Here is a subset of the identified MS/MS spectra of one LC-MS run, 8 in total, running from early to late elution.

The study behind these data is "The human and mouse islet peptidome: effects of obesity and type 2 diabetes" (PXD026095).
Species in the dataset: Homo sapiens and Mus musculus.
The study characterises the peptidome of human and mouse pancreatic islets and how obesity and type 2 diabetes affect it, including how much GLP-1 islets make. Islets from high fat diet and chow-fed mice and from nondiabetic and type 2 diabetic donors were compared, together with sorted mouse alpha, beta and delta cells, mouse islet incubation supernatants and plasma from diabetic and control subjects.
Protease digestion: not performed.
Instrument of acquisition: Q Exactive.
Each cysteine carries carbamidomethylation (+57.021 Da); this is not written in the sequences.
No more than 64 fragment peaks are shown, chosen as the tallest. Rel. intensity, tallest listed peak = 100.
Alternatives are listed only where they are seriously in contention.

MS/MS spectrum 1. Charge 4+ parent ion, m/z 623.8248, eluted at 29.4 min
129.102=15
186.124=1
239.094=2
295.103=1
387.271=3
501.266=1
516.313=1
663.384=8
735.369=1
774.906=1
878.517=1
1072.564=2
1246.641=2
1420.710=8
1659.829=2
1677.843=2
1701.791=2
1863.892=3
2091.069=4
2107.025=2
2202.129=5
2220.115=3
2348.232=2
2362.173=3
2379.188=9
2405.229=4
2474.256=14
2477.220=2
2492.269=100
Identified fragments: 387.27 y3, 501.27 b5, 516.31 y4, 663.38 y5, 774.91 y13 2+, 878.52 y7, 1072.56 b10, 1246.64 parent 2+, 1420.71 y12, 1659.83 y14-H2O, 1677.84 y14, 1701.79 b16, 1863.89 y16, 2091.07 y18, 2202.13 y19-H2O, 2220.12 y19, 2348.23 y20, 2405.23 y21, 2492.27 parent
Leading candidate: SGKEVKGEEKGENQNSKFEVRL (confidence 99%)
Modified residues: none
Elemental formula: C105H174N32O38
Bond coverage: 14 of 21

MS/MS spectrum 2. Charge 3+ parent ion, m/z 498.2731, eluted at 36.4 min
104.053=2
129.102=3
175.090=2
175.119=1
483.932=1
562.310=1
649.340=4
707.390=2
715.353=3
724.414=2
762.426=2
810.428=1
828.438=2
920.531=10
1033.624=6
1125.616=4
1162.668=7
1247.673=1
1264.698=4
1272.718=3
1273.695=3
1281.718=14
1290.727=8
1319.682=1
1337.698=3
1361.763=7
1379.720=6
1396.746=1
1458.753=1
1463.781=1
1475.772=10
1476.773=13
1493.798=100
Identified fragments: 104.05 immonium M, 175.09 a2, 707.39 y7-NH3, 724.41 y7, 920.53 y9, 1033.62 y10, 1162.67 y11, 1272.72 y12-H2O, 1273.70 y12-NH3, 1290.73 y12, 1361.76 y13
Leading candidate: MAQELPVPGRARAP (confidence 90%)
Modified residues: none
Elemental formula: C64H109N21O18S
Bond coverage: 6 of 13

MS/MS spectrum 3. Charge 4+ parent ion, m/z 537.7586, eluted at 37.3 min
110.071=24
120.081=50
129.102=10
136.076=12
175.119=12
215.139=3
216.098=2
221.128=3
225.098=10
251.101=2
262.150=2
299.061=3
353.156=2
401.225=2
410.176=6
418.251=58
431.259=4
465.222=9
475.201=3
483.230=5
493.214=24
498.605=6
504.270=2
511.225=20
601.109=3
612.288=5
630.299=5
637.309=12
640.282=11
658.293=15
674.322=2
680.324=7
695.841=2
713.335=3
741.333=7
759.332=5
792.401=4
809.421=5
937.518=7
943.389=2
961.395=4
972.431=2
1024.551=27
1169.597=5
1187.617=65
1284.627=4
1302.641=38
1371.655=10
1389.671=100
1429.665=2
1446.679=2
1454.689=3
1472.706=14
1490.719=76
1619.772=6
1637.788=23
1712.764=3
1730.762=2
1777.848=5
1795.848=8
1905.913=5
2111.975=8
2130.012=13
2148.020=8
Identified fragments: 110.07 immonium H, 120.08 immonium F, 136.08 immonium Y, 175.12 y1, 216.10 SQ internal, 225.10 b2, 251.10 YS internal, 353.16 b3, 401.23 y3-NH3, 410.18 b4, 418.25 y3, 483.23 a5, 493.21 b5-H2O, 504.27 y8-NH3 2+, 511.23 b5, 630.30 a6, 640.28 b6-H2O, 658.29 b6, 741.33 b7-H2O, 792.40 y6-NH3, 809.42 y6, 937.52 y7, 943.39 b9-H2O, 961.40 b9, 1024.55 y8, 1169.60 y9-H2O, 1187.62 y9, 1284.63 y10-H2O, 1302.64 y10, 1371.66 y11-H2O, 1389.67 y11, 1472.71 y12-H2O, 1490.72 y12, 1619.77 y13-H2O, 1637.79 y13, 1712.76 b15-H2O, 1730.76 b15, 1777.85 y15-H2O, 1795.85 y15, 1905.91 y16-H2O
Leading candidate: HSQGTFTSDYSKYLDSRR (confidence 99%)
Modified residues: none
Elemental formula: C92H138N28O32
Bond coverage: 13 of 17

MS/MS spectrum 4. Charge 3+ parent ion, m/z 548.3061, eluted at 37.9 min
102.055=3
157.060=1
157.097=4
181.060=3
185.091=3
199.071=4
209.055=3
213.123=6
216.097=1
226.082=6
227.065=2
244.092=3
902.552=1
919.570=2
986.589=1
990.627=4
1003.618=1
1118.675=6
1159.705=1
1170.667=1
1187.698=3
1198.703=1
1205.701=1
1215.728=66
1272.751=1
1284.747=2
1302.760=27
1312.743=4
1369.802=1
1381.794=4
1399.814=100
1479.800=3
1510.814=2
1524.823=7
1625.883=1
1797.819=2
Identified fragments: 102.06 a1, 157.10 PS-CO internal, 185.09 PS internal, 213.12 y2, 216.10 a2, 226.08 b2-H2O, 227.07 b2-NH3, 244.09 b2, 902.55 y8-NH3, 990.63 y9, 1118.68 y10, 1198.70 y11-NH3, 1215.73 y11, 1284.75 y12-H2O, 1302.76 y12, 1381.79 y13-H2O, 1399.81 y13, 1510.81 b14-NH3
Leading candidate: ENPSPQAPARRLLPP (confidence 99%)
Modified residues: none
Elemental formula: C72H119N23O21
Bond coverage: 6 of 14

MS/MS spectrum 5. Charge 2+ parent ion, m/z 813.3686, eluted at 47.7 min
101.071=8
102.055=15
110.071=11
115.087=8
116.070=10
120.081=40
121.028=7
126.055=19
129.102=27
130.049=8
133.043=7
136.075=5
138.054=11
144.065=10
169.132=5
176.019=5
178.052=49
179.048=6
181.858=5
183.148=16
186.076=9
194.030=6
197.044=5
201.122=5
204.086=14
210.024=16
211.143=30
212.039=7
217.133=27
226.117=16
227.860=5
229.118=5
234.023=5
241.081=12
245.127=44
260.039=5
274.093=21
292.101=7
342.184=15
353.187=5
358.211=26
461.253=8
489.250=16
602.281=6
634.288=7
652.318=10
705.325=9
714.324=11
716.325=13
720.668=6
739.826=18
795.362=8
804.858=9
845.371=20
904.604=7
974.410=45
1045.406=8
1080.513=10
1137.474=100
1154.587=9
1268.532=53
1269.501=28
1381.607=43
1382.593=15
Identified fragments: 102.06 immonium E, 116.07 y1, 120.08 immonium F, 136.08 immonium Y, 183.15 PL-CO internal, 211.14 PL internal, 217.13 a2, 245.13 b2, 342.18 PLM internal, 358.21 b3, 461.25 a4, 489.25 b4, 602.28 y5, 634.29 b10 2+, 652.32 b5, 716.33 y6, 739.83 y12 2+, 804.86 parent-NH3 2+, 845.37 y7, 974.41 y8, 1137.47 y9, 1381.61 y11
Leading candidate: FPLMYEENSRENP (confidence 99%)
Modified residues: none
Elemental formula: C71H104N18O24S
Bond coverage: 10 of 12

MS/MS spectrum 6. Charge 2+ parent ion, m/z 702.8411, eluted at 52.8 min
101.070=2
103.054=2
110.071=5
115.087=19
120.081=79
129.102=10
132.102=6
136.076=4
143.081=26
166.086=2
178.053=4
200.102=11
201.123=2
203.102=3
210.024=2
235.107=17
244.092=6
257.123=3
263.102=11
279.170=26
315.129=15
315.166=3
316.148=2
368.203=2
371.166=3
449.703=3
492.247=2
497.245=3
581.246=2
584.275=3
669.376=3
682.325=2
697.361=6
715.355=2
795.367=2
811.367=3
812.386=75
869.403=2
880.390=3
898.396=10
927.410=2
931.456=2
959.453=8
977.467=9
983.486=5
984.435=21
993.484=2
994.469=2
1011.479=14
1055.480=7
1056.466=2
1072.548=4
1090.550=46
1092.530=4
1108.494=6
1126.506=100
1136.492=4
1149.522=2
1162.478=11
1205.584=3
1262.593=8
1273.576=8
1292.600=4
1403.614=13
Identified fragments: 115.09 a2, 120.08 immonium F, 132.10 y1, 143.08 b2, 200.10 b3, 201.12 SL internal, 235.11 DF-CO internal, 244.09 AGD internal, 263.10 DF internal, 279.17 y2, 315.13 b4, 316.15 SLD internal, 368.20 PNR internal, 449.70 b9 2+, 497.25 PNRE internal, 584.28 PNRES internal, 682.33 b7, 697.36 PNRESL internal, 811.37 b8, 880.39 b9-H2O, 898.40 b9, 983.49 a10, 1011.48 b10, 1072.55 y9-H2O, 1090.55 y9, 1108.49 b11-H2O, 1126.51 b11, 1205.58 y10, 1262.59 y11, 1273.58 b12
Leading candidate: AAGDPNRESLDFL (confidence 99%)
Modified residues: none
Elemental formula: C60H93N17O22
Bond coverage: 9 of 12

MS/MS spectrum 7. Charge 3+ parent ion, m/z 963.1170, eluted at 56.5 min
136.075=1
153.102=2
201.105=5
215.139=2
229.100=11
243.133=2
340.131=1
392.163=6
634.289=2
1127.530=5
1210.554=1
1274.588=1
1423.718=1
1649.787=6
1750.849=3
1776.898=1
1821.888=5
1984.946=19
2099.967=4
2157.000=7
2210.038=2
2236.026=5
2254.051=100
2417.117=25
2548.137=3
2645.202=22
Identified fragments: 136.08 immonium Y, 201.11 PM-CO internal, 215.14 a2, 229.10 PM internal, 243.13 b2, 392.16 PMY internal, 634.29 b5, 1127.53 y19 2+, 1274.59 y21 2+, 1423.72 y11, 1750.85 y14, 1821.89 y15, 1984.95 y16, 2099.97 y17, 2157.00 y18, 2236.03 y19-H2O, 2254.05 y19, 2417.12 y20, 2548.14 y21, 2645.20 y22
Leading candidate: LEPMYPGDYATPEQMAQYETQLRR (confidence 90%)
Modified residues: none
Elemental formula: C126H191N33O41S2
Bond coverage: 10 of 23

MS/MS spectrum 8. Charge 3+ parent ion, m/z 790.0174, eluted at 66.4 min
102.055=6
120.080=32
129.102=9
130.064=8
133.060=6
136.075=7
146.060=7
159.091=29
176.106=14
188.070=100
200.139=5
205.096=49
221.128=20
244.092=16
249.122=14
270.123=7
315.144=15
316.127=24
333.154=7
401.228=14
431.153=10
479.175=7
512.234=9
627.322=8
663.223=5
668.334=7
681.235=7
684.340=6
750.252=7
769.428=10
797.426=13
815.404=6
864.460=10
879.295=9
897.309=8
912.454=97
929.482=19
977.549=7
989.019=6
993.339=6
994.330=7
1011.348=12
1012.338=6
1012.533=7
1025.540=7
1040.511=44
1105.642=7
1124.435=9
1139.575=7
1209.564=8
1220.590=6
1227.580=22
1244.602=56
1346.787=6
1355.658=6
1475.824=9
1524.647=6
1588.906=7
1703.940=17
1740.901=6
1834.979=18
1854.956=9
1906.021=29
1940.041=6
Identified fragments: 102.06 immonium E, 120.08 immonium F, 159.09 immonium W, 205.10 y1, 221.13 a2, 249.12 b2, 315.14 y2-H2O, 316.13 y2-NH3, 333.15 y2, 401.23 PFR internal, 431.15 y3-NH3, 479.18 b4, 512.23 PEGLD internal, 627.32 PFRPE internal, 663.22 b6-H2O, 681.24 b6, 684.34 PFRPEG internal, 750.25 b7-H2O, 879.30 b8-H2O, 897.31 b8, 993.34 b9-H2O, 994.33 b9-NH3, 1011.35 b9, 1124.44 b10, 1227.58 y10-NH3, 1244.60 y10, 1524.65 b13
Leading candidate: FTDDSDSENLPFRPEGLDQW (confidence 90%)
Modified residues: none
Elemental formula: C104H146N26O38
Bond coverage: 9 of 19